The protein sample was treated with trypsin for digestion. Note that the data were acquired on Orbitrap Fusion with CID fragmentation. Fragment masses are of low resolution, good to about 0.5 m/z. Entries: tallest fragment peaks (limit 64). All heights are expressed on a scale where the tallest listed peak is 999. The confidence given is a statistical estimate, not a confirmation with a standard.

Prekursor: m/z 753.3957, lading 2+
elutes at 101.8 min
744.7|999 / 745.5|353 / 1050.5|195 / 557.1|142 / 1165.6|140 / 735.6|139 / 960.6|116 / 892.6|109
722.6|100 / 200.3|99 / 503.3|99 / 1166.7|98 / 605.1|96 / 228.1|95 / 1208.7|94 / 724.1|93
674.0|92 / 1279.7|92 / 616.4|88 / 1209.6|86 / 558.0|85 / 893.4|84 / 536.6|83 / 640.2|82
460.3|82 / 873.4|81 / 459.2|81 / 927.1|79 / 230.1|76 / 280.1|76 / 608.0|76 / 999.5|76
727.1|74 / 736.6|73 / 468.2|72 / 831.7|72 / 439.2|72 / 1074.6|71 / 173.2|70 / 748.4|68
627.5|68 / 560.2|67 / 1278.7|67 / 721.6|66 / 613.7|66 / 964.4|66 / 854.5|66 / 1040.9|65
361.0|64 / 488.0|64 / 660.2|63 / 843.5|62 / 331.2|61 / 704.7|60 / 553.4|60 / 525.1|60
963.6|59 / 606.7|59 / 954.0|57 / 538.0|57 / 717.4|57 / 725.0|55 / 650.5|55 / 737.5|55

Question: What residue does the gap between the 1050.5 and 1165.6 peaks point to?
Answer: The gap comes to 115.1. The residue that fits is aspartate (D), residue mass 115.0.

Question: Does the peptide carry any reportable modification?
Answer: The answer is no.

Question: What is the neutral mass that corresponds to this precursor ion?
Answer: 1504.777 Da = 2 × (m/z − 1.00728).

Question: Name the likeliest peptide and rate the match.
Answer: QVLDSAFEQLDIK - 0.99

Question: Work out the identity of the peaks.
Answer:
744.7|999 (parent-H2O++) / 745.5|353 (unassigned) / 1050.5|195 (y9) / 557.1|142 (unassigned) / 1165.6|140 (y10) / 735.6|139 (unassigned) / 960.6|116 (unassigned) / 892.6|109 (y7)
722.6|100 (unassigned) / 200.3|99 (unassigned) / 503.3|99 (unassigned) / 1166.7|98 (y10 13C) / 605.1|96 (unassigned) / 228.1|95 (b2) / 1208.7|94 (unassigned) / 724.1|93 (unassigned)
674.0|92 (unassigned) / 1279.7|92 (unassigned) / 616.4|88 (y5) / 1209.6|86 (unassigned) / 558.0|85 (unassigned) / 893.4|84 (unassigned) / 536.6|83 (unassigned) / 640.2|82 (y11++)
460.3|82 (unassigned) / 873.4|81 (b8-NH3) / 459.2|81 (unassigned) / 927.1|79 (unassigned) / 230.1|76 (unassigned) / 280.1|76 (unassigned) / 608.0|76 (unassigned) / 999.5|76 (unassigned)
727.1|74 (unassigned) / 736.6|73 (unassigned) / 468.2|72 (unassigned) / 831.7|72 (unassigned) / 439.2|72 (b4-NH3) / 1074.6|71 (unassigned) / 173.2|70 (unassigned) / 748.4|68 (unassigned)
627.5|68 (unassigned) / 560.2|67 (unassigned) / 1278.7|67 (y11) / 721.6|66 (unassigned) / 613.7|66 (unassigned) / 964.4|66 (unassigned) / 854.5|66 (unassigned) / 1040.9|65 (unassigned)
361.0|64 (unassigned) / 488.0|64 (unassigned) / 660.2|63 (unassigned) / 843.5|62 (unassigned) / 331.2|61 (unassigned) / 704.7|60 (unassigned) / 553.4|60 (unassigned) / 525.1|60 (unassigned)
963.6|59 (y8) / 606.7|59 (unassigned) / 954.0|57 (unassigned) / 538.0|57 (unassigned) / 717.4|57 (unassigned) / 725.0|55 (unassigned) / 650.5|55 (unassigned) / 737.5|55 (unassigned)

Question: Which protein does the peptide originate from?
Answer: WASH complex subunit 2A (WASHC2A, Q641Q2), residues 142 to 154 (not unique: other genes encoding it, 1).

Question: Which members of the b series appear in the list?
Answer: b2.

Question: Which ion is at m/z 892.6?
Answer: m/z 892.6 is due to y7, that is, the last 7 residues (FEQLDIK), charge 1+.